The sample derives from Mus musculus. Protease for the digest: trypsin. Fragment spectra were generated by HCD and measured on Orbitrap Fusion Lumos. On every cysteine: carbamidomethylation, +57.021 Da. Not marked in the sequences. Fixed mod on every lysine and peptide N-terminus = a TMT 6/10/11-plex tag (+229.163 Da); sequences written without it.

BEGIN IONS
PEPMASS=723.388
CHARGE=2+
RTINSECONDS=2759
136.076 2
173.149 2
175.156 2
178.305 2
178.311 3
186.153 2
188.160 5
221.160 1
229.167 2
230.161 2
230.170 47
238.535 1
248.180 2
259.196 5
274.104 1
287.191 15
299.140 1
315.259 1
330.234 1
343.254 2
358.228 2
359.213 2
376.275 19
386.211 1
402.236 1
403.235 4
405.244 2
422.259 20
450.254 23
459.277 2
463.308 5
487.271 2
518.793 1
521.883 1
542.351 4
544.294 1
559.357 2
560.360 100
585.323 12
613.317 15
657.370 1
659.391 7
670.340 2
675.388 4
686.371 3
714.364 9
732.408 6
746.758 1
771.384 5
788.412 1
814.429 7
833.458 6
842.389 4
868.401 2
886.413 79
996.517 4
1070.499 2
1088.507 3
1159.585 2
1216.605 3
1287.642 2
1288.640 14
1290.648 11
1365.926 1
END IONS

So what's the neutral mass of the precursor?
Using (m/z − 1.00728) × 2, the mass is 1444.761 Da.

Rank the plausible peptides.
GYYTGDPSK - very strong

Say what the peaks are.
- Y immonium, 136.08
- cleaved tag, 230.17
- a1, 259.20
- int. TGD, 274.10
- b1, 287.19
- y1, 376.28
- a2, 422.26
- b2, 450.25
- y2, 463.31
- y3-H2O, 542.35
- y3, 560.36
- a3, 585.32
- b3, 613.32
- y4-H2O, 657.37
- y4, 675.39
- a4, 686.37
- b4, 714.36
- y5, 732.41
- b5, 771.38
- y6, 833.46
- b6-H2O, 868.40
- b6, 886.41
- y7, 996.52
- b8, 1070.50
- y8, 1159.59

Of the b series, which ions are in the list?
b1, b2, b3, b4, b5, b6 and b8.

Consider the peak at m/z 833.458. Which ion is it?
Ion y6 is the peak at m/z 833.458: the last 6 residues (TGDPSK), charge 1+.